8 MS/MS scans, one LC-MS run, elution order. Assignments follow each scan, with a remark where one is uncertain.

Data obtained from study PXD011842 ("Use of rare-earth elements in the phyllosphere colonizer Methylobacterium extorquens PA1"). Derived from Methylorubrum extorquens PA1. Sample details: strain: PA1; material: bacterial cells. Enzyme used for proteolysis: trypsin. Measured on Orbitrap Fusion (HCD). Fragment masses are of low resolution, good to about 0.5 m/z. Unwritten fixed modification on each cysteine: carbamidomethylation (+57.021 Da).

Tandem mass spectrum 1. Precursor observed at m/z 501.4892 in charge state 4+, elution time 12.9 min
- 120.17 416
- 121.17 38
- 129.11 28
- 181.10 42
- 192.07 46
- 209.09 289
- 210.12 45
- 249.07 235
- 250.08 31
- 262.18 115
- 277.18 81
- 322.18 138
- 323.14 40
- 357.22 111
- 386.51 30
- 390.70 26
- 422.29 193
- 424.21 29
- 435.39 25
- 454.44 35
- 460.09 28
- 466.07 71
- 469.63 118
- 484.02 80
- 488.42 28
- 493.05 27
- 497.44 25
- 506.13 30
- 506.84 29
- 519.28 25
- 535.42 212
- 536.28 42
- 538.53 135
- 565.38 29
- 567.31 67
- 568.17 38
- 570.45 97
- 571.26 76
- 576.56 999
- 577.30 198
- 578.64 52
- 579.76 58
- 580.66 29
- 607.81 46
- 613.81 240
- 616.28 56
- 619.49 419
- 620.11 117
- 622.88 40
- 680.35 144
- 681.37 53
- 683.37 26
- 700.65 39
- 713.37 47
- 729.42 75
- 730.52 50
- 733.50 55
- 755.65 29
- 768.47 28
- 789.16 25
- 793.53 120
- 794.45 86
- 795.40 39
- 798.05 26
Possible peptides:
1. FENGRNESPEAPRQESR	high, 95%
Precursor error: +1.2 ppm; Share of listed intensity explained: 48%
Annotated peaks: immonium F at 120.17, a(2) at 249.07, y(2) at 262.18, b(2) at 277.18, y(9)(3+) at 357.22, y(7)(2+) at 422.29, y(4) at 519.28, y(9)(2+) at 535.42, y(14)(3+) or b(14)(3+) at 538.53, y(15)(3+) at 576.56, b(11)(2+) at 616.28, y(16)(3+) at 619.49

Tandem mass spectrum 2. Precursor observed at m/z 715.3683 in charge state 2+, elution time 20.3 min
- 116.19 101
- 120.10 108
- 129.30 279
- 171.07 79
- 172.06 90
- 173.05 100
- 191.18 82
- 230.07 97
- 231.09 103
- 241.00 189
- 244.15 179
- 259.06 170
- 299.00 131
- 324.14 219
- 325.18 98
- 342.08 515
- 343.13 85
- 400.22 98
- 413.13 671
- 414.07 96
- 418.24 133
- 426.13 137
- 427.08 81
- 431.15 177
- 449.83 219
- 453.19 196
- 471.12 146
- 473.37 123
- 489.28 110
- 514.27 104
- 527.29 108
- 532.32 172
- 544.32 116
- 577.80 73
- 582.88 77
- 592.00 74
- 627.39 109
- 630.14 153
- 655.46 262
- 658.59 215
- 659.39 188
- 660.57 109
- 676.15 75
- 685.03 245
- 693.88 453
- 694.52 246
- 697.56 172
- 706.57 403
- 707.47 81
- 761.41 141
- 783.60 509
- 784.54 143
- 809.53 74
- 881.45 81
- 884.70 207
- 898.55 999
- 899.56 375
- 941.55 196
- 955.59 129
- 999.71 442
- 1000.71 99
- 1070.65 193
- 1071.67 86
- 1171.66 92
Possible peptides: no confident match

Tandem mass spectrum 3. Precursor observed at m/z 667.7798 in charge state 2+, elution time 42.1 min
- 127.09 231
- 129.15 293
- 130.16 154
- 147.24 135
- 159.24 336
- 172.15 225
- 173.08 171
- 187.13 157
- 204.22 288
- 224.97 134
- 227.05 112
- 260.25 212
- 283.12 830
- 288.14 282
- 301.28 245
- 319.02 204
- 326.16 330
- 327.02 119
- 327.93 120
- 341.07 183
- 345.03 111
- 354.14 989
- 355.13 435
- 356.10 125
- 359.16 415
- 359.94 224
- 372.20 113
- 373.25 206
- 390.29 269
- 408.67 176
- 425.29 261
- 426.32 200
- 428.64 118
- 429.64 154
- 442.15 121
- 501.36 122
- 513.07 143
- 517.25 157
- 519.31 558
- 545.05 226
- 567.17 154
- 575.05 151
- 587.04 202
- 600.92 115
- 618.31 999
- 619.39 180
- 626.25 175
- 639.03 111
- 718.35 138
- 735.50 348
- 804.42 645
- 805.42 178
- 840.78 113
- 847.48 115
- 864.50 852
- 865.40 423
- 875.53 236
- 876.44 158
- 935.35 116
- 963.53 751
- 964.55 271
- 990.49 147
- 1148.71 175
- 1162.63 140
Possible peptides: no confident match

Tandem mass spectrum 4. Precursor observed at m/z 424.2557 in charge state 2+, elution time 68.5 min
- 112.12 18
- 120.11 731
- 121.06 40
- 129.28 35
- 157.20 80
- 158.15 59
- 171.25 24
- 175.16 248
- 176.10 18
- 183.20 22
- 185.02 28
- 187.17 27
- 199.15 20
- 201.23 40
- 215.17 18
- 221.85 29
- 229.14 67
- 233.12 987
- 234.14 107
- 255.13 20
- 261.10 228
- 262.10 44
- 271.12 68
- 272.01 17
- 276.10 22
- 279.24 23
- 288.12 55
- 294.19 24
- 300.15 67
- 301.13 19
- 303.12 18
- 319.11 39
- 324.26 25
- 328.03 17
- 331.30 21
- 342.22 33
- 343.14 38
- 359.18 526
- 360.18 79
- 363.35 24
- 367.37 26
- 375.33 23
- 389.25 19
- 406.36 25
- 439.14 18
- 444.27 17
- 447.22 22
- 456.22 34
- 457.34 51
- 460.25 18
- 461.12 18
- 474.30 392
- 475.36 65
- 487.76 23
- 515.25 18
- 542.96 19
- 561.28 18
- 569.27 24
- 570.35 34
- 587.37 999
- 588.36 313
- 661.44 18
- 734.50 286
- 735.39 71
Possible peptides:
1. IFLEIGR	low, 60%
2. anything else	low, 40%
Annotated peaks: immonium F at 120.11, y(1)-H2O at 157.20, y(1) at 175.16, a(2) at 233.12, b(2) at 261.10, y(5)(2+) at 294.19, y(4)-H2O at 456.22, y(4)-NH3 at 457.34, y(4) at 474.30, y(5)-H2O at 569.27, y(5)-NH3 at 570.35, y(5) at 587.37, y(5) isotope at 588.36, y(6) at 734.50, y(6) isotope at 735.39

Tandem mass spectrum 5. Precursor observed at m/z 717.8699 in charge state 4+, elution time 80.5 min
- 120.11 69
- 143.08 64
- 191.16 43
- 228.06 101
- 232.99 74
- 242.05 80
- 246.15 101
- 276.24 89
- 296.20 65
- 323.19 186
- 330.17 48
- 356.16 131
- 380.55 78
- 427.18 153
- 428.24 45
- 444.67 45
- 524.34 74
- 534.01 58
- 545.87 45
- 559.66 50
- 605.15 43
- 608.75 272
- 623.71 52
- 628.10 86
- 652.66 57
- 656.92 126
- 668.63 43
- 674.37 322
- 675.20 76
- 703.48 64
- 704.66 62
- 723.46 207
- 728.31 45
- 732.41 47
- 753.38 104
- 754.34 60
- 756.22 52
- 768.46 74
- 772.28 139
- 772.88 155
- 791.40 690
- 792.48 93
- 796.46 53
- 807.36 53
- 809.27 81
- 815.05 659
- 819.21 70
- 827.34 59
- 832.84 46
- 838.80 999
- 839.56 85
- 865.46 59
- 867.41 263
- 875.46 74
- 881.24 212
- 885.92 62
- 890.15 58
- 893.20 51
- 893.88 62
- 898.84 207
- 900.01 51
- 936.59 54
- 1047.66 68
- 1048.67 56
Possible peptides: no reliable match

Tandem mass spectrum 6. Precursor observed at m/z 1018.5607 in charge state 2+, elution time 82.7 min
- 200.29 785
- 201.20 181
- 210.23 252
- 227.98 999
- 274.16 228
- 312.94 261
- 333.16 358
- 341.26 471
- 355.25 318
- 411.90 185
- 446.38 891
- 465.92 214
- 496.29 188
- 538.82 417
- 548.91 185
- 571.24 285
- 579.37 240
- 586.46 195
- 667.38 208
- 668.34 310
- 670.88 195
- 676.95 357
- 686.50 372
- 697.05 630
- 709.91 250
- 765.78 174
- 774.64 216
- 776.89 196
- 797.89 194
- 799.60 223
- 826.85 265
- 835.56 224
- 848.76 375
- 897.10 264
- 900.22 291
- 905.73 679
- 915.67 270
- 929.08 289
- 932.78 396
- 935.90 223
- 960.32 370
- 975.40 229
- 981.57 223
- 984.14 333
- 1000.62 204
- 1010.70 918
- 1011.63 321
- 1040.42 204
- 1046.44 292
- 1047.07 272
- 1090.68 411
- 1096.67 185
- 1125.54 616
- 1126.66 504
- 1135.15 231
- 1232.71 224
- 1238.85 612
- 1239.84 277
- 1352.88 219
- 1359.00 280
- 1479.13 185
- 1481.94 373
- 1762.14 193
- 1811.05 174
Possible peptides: no reliable match

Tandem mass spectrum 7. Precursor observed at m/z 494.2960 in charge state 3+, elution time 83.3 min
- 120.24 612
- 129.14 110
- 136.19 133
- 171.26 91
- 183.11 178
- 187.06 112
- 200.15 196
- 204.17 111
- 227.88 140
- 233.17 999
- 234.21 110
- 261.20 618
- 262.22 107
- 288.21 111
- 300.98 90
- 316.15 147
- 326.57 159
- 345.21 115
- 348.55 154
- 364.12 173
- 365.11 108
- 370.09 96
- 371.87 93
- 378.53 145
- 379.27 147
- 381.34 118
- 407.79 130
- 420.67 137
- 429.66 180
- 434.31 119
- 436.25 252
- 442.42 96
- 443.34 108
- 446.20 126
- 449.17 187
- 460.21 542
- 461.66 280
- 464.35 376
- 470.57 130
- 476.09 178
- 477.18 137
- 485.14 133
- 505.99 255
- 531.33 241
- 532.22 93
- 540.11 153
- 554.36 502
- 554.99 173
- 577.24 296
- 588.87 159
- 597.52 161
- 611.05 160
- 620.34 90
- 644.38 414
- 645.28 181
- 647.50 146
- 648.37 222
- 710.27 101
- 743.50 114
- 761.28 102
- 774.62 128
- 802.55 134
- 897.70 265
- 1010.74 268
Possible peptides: no peptide assigned

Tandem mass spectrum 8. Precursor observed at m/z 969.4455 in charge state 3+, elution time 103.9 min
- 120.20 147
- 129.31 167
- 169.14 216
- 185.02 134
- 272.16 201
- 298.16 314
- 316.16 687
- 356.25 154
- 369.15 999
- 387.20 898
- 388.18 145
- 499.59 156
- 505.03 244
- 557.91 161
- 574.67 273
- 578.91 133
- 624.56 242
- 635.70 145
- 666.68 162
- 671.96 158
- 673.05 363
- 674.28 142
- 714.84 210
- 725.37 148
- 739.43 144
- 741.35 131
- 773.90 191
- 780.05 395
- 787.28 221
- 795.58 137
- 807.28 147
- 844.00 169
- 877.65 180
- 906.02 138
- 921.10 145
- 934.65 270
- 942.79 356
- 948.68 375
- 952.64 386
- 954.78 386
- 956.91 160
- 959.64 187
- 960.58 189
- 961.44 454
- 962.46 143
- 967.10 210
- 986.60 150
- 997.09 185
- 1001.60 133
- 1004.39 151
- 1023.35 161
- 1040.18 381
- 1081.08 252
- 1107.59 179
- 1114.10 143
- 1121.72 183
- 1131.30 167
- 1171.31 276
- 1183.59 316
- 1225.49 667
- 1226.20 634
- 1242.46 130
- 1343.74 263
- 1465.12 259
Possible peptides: none found